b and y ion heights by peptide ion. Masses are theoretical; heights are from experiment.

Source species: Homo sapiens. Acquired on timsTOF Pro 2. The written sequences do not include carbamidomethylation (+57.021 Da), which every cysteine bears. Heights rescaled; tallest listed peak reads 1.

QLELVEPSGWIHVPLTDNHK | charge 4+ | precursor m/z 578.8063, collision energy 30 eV
m=257.124;h=0.52 (y4(2+))
m=284.172;h=0.27 (y2)
m=371.193;h=0.94 (b3)
m=398.215;h=0.13 (y3)
m=484.277;h=1.00 (b4)
m=583.345;h=0.31 (b5)
m=614.289;h=0.38 (y5)
m=680.362;h=0.42 (y11(2+))
m=712.388;h=0.55 (b6)
m=727.373;h=0.24 (y6)
m=752.389;h=0.49 (y13(2+))
m=800.915;h=0.69 (y14(2+))
m=824.426;h=0.76 (y7)
m=914.971;h=0.31 (y16(2+))
m=923.495;h=0.31 (y8)
m=971.513;h=0.26 (y17(2+))
m=1060.553;h=0.52 (y9)

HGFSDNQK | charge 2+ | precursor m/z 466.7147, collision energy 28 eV
m=195.088;h=0.12 (b2)
m=275.171;h=0.23 (y2)
m=342.156;h=0.44 (b3)
m=389.214;h=0.23 (y3)
m=429.188;h=0.42 (b4)
m=504.241;h=0.23 (y4)
m=544.215;h=1.00 (b5)
m=591.273;h=0.30 (y5)
m=658.258;h=0.78 (b6)
m=738.342;h=0.34 (y6)
m=786.317;h=0.30 (b7)
m=795.363;h=0.88 (y7)

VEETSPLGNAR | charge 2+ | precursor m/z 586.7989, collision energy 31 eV
m=229.118;h=0.22 (b2)
m=358.161;h=0.07 (b3)
m=360.199;h=0.28 (y3)
m=417.220;h=0.20 (y4)
m=459.209;h=0.25 (b4)
m=530.305;h=0.06 (y5)
m=546.241;h=0.28 (b5)
m=627.357;h=1.00 (y6)
m=714.389;h=0.34 (y7)
m=756.377;h=0.06 (b7)
m=815.437;h=0.51 (y8)
m=944.480;h=0.17 (y9)
m=998.479;h=0.17 (b10)
m=1073.522;h=0.08 (y10)

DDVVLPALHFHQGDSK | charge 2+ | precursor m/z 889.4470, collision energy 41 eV
m=234.145;h=0.72 (y2)
m=330.130;h=0.62 (b3)
m=429.198;h=1.00 (b4)
m=542.282;h=0.13 (b5)
m=671.311;h=0.46 (y6)
m=818.379;h=0.63 (y7)
m=823.456;h=0.15 (b8)
m=1236.612;h=0.13 (y11)

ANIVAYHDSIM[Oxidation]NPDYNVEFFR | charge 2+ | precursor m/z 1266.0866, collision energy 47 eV
m=398.240;h=0.55 (b4)
m=469.256;h=0.65 (y3)
m=598.298;h=0.78 (y4)
m=632.340;h=0.43 (b6)
m=769.399;h=0.27 (b7)
m=1089.500;h=1.00 (y8)
m=1345.620;h=0.84 (b12)

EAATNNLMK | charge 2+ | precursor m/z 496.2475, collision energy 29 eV
m=278.153;h=0.45 (y2)
m=391.237;h=0.53 (y3)
m=487.215;h=0.10 (b5)
m=505.280;h=0.55 (y4)
m=601.258;h=0.26 (b6)
m=619.323;h=0.90 (y5)
m=720.371;h=1.00 (y6)
m=791.408;h=0.63 (y7)
m=862.445;h=0.14 (y8)

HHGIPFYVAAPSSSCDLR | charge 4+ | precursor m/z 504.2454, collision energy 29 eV
m=275.125;h=0.72 (b2)
m=288.203;h=0.56 (y2)
m=403.230;h=0.42 (y3)
m=426.711;h=0.72 (b7(2+))
m=445.231;h=0.44 (b4)
m=547.283;h=0.83 (b10(2+))
m=563.261;h=0.22 (y4)
m=650.293;h=0.59 (y5)
m=689.352;h=1.00 (b6)
m=737.325;h=0.19 (y6)
m=824.357;h=0.41 (y7)
m=852.415;h=0.59 (b7)

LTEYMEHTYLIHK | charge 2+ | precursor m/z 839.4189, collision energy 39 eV
m=284.172;h=1.00 (y2)
m=344.182;h=0.58 (b3)
m=397.256;h=0.12 (y3)
m=510.340;h=0.45 (y4)
m=638.285;h=0.27 (b5)
m=774.451;h=0.13 (y6)
m=911.510;h=0.46 (y7)
m=1005.435;h=0.33 (b8)
m=1040.552;h=0.57 (y8)

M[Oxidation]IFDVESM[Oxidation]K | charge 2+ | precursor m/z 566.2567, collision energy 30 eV
m=261.127;h=0.98 (b2)
m=294.148;h=0.33 (y2)
m=381.180;h=0.40 (y3)
m=408.195;h=0.72 (b3)
m=510.223;h=0.63 (y4)
m=523.222;h=0.20 (b4)
m=609.291;h=1.00 (y5)
m=724.318;h=0.85 (y6)
m=751.333;h=0.17 (b6)
m=871.387;h=0.40 (y7)
m=984.471;h=0.22 (y8)
m=985.401;h=0.18 (b8)

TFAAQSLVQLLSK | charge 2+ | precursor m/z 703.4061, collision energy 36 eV
m=234.145;h=0.25 (y2)
m=249.123;h=0.38 (b2)
m=320.160;h=1.00 (b3)
m=347.229;h=0.49 (y3)
m=391.198;h=0.34 (b4)
m=460.313;h=0.44 (y4)
m=519.256;h=0.11 (b5)
m=588.372;h=0.42 (y5)
m=606.288;h=0.40 (b6)
m=687.440;h=0.29 (y6)
m=719.372;h=0.23 (b7)
m=800.524;h=0.44 (y7)
m=818.441;h=0.27 (b8)
m=887.556;h=0.89 (y8)
m=1015.615;h=0.25 (y9)
m=1059.583;h=0.15 (b10)
m=1086.652;h=0.23 (y10)
m=1157.689;h=0.24 (y11)